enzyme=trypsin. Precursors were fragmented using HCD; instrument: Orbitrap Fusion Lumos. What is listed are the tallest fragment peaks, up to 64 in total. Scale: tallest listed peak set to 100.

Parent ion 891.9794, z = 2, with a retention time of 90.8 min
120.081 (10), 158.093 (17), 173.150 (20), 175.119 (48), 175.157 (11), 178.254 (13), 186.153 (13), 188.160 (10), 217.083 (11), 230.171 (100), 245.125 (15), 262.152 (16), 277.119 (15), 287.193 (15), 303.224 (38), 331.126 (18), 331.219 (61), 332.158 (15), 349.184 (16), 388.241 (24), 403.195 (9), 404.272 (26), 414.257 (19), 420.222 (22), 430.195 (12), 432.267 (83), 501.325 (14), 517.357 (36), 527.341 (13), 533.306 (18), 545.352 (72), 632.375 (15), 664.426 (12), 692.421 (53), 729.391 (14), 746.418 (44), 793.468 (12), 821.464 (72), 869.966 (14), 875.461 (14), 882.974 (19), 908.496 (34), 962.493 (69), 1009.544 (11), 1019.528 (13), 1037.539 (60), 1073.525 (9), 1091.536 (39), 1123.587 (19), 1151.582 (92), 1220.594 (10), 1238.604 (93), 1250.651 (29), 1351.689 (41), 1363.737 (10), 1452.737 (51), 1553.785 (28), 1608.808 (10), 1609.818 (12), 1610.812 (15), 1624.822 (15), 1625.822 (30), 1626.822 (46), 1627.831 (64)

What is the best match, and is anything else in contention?
(+229.16)-TTIFESENVLASSR [0.99]

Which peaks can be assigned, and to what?
imm F 120.08; y1-NH3+ 158.09; y1+ 175.12; int ES 217.08; whole tag 230.17; y2-NH3+ 245.13; y2+ 262.15; int FE 277.12; a1+ 303.22; int SEN 331.13; b1+ 331.22; y3-NH3+ 332.16; y3+ 349.18; y4-NH3+ 403.20; a2+ 404.27; b2-H2O+ 414.26; y4+ 420.22; int SENV 430.20; b2+ 432.27; a3+ 517.36; b3-H2O+ 527.34; y5+ 533.31; b3+ 545.35; y6+ 632.38; a4+ 664.43; b4+ 692.42; y7-NH3+ 729.39; y7+ 746.42; a5+ 793.47; b5+ 821.46; y8+ 875.46; p-H2O++ 882.97; b6+ 908.50; y9+ 962.49; a7+ 1009.54; b7-H2O+ 1019.53; b7+ 1037.54; y10-H2O+ 1073.53; y10+ 1091.54; a8+ 1123.59; b8+ 1151.58; y11-H2O+ 1220.59; y11+ 1238.60; b9+ 1250.65; y12+ 1351.69; b10+ 1363.74; y13+ 1452.74

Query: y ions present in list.
y1, y2, y3, y4, y5, y6, y7, y8, y9, y10, y11, y12 and y13.